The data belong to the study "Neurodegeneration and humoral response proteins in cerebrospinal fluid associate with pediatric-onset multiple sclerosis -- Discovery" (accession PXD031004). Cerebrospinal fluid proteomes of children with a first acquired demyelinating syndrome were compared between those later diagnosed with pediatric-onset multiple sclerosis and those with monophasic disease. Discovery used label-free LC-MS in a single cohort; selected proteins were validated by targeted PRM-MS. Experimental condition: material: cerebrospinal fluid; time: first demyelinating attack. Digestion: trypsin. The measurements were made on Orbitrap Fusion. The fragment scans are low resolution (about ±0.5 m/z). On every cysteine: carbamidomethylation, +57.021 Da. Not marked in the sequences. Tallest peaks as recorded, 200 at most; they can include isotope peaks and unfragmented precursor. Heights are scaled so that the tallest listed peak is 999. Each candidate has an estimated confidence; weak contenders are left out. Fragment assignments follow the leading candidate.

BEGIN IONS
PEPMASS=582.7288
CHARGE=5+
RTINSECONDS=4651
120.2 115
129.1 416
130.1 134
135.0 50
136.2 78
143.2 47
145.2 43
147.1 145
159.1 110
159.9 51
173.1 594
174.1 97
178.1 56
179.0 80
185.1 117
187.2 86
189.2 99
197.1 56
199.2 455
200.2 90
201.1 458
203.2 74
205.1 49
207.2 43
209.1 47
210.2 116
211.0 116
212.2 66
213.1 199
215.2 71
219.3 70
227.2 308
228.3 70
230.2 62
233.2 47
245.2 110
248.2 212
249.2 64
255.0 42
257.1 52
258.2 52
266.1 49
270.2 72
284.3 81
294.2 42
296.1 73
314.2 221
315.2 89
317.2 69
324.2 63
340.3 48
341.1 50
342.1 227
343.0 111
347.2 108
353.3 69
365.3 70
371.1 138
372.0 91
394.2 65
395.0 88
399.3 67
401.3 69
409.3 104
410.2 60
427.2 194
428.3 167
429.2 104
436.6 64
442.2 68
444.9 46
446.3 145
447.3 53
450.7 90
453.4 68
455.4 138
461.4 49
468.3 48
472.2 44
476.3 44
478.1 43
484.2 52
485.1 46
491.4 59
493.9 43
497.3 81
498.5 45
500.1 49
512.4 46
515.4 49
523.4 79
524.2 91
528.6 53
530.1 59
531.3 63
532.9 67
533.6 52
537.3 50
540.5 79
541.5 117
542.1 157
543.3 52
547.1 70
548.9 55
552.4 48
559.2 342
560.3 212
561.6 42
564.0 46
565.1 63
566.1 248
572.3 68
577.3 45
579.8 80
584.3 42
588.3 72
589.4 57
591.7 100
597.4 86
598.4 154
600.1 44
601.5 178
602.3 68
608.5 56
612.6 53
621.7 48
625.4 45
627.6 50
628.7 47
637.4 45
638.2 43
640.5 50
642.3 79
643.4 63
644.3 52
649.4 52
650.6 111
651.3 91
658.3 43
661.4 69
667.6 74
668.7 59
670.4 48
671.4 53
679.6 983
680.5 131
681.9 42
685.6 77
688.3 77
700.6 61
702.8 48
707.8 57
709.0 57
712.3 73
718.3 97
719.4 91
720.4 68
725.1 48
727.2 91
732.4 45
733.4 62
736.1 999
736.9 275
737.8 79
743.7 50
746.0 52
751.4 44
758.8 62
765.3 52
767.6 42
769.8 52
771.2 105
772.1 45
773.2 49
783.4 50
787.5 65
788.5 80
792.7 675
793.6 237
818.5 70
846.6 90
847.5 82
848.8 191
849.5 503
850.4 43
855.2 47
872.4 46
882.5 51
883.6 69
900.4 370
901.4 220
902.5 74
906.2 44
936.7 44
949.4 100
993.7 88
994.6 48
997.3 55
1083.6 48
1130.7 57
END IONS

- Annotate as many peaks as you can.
  147.1 y1 | 248.2 y2 | 347.2 y3 | 661.4 y5 | 718.3 y6 | 846.6 y7 | 993.7 y8 | 1130.7 y9 | 601.5 y10++ | 679.6 y12++ | 736.1 y13++ | 792.7 y14++ | 949.4 y17++ | 189.2 b2 | 317.2 b3 | 446.3 b4 | 559.2 b5 | 900.4 b8 | 450.7 b8++ | 129.1 y1-H2O | 120.2 imm. F | 159.1 imm. W | 447.3 b4 isotope | 901.4 b8 isotope | 994.6 y8 isotope

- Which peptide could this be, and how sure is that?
  #1 STKEIPDEISILLLGVAHFKGQWVTK [0.99]

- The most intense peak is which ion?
  m/z 736.1 corresponds to y13++, i.e. the last 13 residues (LGVAHFKGQWVTK), charge 2+.

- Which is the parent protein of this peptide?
  Pigment epithelium-derived factor (SERPINF1, P36955), residues 195 to 220.

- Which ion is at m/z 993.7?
  The ion y8 accounts for m/z 993.7: the last 8 residues (FKGQWVTK), charge 1+.

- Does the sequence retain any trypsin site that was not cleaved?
  Number missed: 2, directly after K3 and K20.